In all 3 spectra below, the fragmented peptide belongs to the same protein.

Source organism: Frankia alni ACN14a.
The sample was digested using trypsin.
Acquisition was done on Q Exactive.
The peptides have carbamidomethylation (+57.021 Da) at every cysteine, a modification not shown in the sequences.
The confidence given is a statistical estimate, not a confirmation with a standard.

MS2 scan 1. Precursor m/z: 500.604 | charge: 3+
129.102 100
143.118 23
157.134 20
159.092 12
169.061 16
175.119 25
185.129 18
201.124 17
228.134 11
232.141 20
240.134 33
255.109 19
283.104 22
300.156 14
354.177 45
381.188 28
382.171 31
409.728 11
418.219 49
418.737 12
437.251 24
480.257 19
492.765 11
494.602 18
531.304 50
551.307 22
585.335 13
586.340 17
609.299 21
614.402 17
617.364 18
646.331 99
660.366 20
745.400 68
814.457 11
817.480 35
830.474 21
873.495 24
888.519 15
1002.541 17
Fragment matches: y_1 (175.119); y_2 (232.141); y_3 (418.219); y_4 (531.304); y_5 (646.331); y_6 (745.400); y_7 (873.495); y_7^2 (437.251); y_8 (1002.541); y_9^2 (551.307); y_8-18^2 (492.765); b_2-17 (169.061); b_4-17 (283.104); b_5-18 (381.188); b_5-17 (382.171); b_6-18 (480.257); b_7-18 (609.299); b_9-18^2 (418.737); p-18^3 (494.602); W immonium (159.092)
Matches: {"QGGGVVEKVDIWGR": 0.99}

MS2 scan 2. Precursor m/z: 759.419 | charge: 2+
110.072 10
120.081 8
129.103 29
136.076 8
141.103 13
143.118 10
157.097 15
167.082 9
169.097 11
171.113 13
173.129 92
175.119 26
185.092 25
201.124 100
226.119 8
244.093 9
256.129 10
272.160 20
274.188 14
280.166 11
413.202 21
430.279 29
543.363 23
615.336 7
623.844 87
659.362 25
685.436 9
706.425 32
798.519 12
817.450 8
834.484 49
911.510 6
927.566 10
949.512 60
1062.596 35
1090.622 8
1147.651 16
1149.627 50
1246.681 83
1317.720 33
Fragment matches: y_1 (175.119); y_2 (274.188); y_4 (430.279); y_5 (543.363); y_6 (706.425); y_7 (834.484); y_8 (949.512); y_9 (1062.596); y_10 (1149.627); y_11 (1246.681); y_11^2 (623.844); y_12 (1317.720); y_12^2 (659.362); b_2 (201.124); b_3 (272.160); y_11-17^2 (615.336); a_2 (173.129); int(GV-28) (129.103); int(AP-28) (141.103); int(VA-28) (143.118); int(GV) (157.097); int(PS-18) (167.082); int(AP) (169.097); int(VA) (171.113); int(PS) (185.092); int(DQ) (244.093); int(APS) (256.129); int(PSLD) (413.202); Y immonium (136.076)
Matches: {"TVAPSLDQYLGVVR": 0.99}

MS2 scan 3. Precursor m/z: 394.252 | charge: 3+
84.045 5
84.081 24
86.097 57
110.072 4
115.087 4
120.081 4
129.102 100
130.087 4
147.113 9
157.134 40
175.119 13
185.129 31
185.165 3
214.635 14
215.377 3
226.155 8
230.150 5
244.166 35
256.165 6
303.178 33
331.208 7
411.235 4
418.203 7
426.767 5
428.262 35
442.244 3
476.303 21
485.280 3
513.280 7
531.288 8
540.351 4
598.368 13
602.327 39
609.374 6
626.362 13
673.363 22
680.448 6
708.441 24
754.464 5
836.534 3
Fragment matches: y_1 (147.113); y_2 (244.166); y_7^2 (426.767); y_8^2 (476.303); y_9^2 (540.351); b_2 (230.150); y_1-18 (129.102); y_1-17 (130.087); y_2-18 (226.155); E-18 immonium (84.045); K-17 immonium (84.081); L/I immonium (86.097)
Matches: {"TKVIRLPEPK": 0.99}
Looks chimeric with: LAALDQR [z=2] - y_1 (175.119); b_2 (185.129); b_3 (256.165); y_2 (303.178); y_3 (418.203); y_4 (531.288); y_5 (602.327); y_6 (673.363)

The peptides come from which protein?
Small ribosomal subunit protein bS6 (rpsF, Q0RAR4).

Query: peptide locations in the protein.
TVAPSLDQYLGVVR (11-24), QGGGVVEKVDIWGR (25-38), TKVIRLPEPK (81-90).

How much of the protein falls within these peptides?
The sequence coverage is 38 of 100 residues, equal to 38%.